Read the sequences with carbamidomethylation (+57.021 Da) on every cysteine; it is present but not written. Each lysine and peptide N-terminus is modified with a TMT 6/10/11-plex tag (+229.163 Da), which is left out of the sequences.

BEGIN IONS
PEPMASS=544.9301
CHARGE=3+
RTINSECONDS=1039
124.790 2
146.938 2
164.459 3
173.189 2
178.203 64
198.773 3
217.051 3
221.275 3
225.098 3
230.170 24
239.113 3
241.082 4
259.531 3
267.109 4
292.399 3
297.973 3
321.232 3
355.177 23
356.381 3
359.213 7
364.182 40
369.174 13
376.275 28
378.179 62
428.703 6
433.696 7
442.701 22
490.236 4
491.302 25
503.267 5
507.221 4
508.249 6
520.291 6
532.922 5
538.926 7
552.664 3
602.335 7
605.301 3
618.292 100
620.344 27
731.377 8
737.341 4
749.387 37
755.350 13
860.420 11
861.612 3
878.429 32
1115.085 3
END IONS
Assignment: ESGDHEEEDK (99%)
Mods: only the fixed ones | Molecular formula: C61[13C]8H107N15[15N]2O28 | Monoisotopic mass: 1631.7681 Da | Share of listed intensity explained: 70% | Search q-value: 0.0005 | Species: Mus musculus | Residues the ladder does not order: S2-G3
Peak labels: 230.170 -> cleaved tag; 239.113 -> int. HE-CO; 267.109 -> int. HE; 359.213 -> b1; 369.174 -> b5-H2O^2+; 376.275 -> y1; 378.179 -> b5^2+; 433.696 -> b6-H2O^2+; 442.701 -> b6^2+; 491.302 -> y2; 503.267 -> b3; 507.221 -> b7^2+; 508.249 -> y6^2+; 538.926 -> p-H2O^3+; 602.335 -> y3-H2O; 618.292 -> b4; 620.344 -> y3; 731.377 -> y4-H2O; 737.341 -> b5-H2O; 749.387 -> y4; 755.350 -> b5; 860.420 -> y5-H2O; 878.429 -> y5

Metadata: Organism(s): Mus musculus. Recorded for this sample: run type: fraction series; material: liver; genotype: Hlcs floxed; time: 24 h fasted; tmt mix: eGFP-injected control and iCre-injected Hlcs liver knockout; fraction: 22. Proteolysis: trypsin. Note that the data were acquired on Orbitrap Fusion Lumos with HCD fragmentation.